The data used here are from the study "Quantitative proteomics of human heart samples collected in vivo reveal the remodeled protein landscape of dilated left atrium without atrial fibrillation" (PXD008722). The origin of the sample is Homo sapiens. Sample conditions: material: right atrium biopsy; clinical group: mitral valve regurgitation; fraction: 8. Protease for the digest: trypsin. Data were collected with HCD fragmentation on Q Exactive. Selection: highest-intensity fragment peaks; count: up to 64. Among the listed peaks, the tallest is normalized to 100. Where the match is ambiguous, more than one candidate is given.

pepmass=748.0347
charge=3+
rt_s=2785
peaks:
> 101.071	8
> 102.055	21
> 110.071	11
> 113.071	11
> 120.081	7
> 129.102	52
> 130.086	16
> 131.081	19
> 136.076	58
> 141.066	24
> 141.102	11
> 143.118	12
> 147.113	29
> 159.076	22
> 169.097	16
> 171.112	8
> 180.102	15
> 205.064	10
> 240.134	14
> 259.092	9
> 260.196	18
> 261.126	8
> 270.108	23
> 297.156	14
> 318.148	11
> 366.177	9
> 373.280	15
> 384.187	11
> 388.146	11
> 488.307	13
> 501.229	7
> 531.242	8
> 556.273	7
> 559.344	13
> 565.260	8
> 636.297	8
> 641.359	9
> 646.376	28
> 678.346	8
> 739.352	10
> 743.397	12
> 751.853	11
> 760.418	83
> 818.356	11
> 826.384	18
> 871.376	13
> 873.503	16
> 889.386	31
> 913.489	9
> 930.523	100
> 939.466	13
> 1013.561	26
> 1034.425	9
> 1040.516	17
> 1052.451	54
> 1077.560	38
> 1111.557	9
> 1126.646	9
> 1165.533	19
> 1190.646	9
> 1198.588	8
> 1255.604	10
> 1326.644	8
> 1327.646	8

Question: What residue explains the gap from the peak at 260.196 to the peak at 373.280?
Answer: The separation is 113.084, consistent with leucine or isoleucine (L/I) at residue mass 113.084.

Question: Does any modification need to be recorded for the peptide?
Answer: Yes, report oxidation on M12.

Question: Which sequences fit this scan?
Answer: GTEEADKSAYLM(+15.99)GLNSADLLK 99%

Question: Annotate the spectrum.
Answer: 102.055: E immonium, 129.102: y1-H2O, 130.086: y1-NH3, 131.081: a2, 136.076: Y immonium, 141.066: b2-H2O, 143.118: GL-CO internal, 147.113: y1, 159.076: b2, 171.112: GL internal, 205.064: M(+15.99)G internal, 259.092: EE internal, 260.196: y2, 261.126: LM(+15.99) internal, 270.108: b3-H2O, 318.148: LM(+15.99)G internal, 373.280: y3, 388.146: NSAD internal, 488.307: y4, 559.344: y5, 646.376: y6, 743.397: y7-NH3, 760.418: y7, 818.356: b8, 871.376: b9-H2O, 873.503: y8, 889.386: b9, 930.523: y9, 1013.561: y10-CH4SO, 1052.451: b10, 1077.560: y10, 1126.646: y11-CH4SO, 1165.533: b11, 1190.646: y11

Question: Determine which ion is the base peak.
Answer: The ion y9 gives the peak at m/z 930.523; it corresponds to the last 9 residues (GLNSADLLK), charge 1+.

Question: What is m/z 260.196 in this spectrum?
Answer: m/z: 260.196 | Ion: y2 | Description: the last 2 residues (LK), charge 1+

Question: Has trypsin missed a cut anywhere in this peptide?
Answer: n = 1; after K7.